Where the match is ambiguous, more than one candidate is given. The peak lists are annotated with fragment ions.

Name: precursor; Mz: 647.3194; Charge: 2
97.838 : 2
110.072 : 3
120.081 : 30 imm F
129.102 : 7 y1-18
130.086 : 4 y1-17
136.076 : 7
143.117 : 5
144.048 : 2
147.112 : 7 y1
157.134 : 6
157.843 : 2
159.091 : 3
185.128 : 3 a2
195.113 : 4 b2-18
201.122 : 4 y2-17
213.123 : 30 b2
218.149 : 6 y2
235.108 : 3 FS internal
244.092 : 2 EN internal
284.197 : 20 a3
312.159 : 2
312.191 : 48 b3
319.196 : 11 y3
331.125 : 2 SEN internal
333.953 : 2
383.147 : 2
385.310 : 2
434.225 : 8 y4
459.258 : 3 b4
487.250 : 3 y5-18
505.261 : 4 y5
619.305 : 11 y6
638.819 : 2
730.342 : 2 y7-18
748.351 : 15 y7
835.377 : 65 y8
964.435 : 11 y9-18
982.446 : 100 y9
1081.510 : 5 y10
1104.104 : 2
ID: [+27.9949]-IAVFSENADTAK
Estimated probability: 90%
Alternative assignments: none close
Mods: formylation on the N-terminus | Chemical formula: C56H88N14O21 | Precursor mass error: -0.5 ppm | Precursor neutral mass: 1292.624 Da

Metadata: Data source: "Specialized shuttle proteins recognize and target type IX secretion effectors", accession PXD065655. Taxonomy: Flavobacterium johnsoniae. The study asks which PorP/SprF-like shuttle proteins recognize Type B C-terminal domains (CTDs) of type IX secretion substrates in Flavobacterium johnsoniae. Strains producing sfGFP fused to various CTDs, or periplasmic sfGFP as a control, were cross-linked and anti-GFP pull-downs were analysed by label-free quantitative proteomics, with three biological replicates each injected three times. The sample: strain: CJ1827 (streptomycin-resistant derivative of ATCC 17061); material: cell lysate; medium: Casitone Yeast Extract (CYE); extract: anti-GFP co-immunoprecipitation after DSSO cross-linking. The sample was digested using trypsin. The peptides were measured on Q Exactive Plus. Charge deconvolution was applied to those fragments whose charge was readable.